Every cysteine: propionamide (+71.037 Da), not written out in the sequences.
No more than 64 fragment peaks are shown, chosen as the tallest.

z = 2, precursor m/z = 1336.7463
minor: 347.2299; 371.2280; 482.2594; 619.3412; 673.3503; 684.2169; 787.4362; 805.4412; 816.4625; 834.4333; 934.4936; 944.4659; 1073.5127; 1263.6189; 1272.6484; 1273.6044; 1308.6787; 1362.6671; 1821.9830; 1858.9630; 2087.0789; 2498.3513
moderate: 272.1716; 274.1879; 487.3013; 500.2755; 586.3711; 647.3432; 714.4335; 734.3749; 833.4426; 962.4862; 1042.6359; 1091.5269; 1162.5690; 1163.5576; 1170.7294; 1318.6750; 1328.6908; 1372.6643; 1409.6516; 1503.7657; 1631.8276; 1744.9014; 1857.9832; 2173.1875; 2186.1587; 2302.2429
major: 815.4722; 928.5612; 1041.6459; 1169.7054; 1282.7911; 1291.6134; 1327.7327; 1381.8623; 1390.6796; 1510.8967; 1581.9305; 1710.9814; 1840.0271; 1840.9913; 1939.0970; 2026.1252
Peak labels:
- 274.1879: y2 +VR
- 487.3013: y4 +NV
- 586.3711: y5 +V
- 714.4335: y6 +Q
- 815.4722: y7 +T
- 928.5612: y8 +L
- 1041.6459: y9 +I
- 1169.7054: y10 +Q
- 1282.7911: y11 +L
- 1381.8623: y12 +V
- 1510.8967: y13 +E
- 1581.9305: y14 +A
- 1710.9814: y15 +E
- 1840.0271: y16 +E
- 1939.0970: y17 +V
- 2026.1252: y18 +S
- 2173.1875: y19 +F
- 2302.2429: y20 +E
- 371.2280: b3 +KLE
- 500.2755: b4 +E
- 647.3432: b5 +F
- 734.3749: b6 +S
- 833.4426: b7 +V
- 962.4862: b8 +E
- 1091.5269: b9 +E
- 1162.5690: b10 +A
- 1291.6134: b11 +E
- 1390.6796: b12 +V
- 1503.7657: b13 +L
- 1631.8276: b14 +Q
- 1744.9014: b15 +I
- 1857.9832: b16 +L
- 2087.0789: b18 +TQ
- 2186.1587: b19 +V
- 2498.3513: b22 +NVV
- 482.2594: b4-H2O
- 944.4659: b8-H2O
- 1073.5127: b9-H2O
- 1273.6044: b11-H2O
- 1372.6643: b12-H2O
- 934.4936: a8
- 1263.6189: a11
- 1327.7327: prec-H2O^2
Top candidate: KLEEFSVEEAEVLQILTQVNVVR, 90%
Chemical formula: C119H198N30O39 | Bond coverage: 19 of 22 | From protein: Probable ATP-dependent RNA helicase DDX49 (DDX49, Q9Y6V7) | Location: 370-392 | Measured neutral mass: 2671.478 Da | Residues the ladder does not order: K1-E3, N20-V21

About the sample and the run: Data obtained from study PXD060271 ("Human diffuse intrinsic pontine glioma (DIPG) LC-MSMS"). This sample is of Homo sapiens origin. Enzyme: trypsin. Setup: Q Exactive HF, HCD.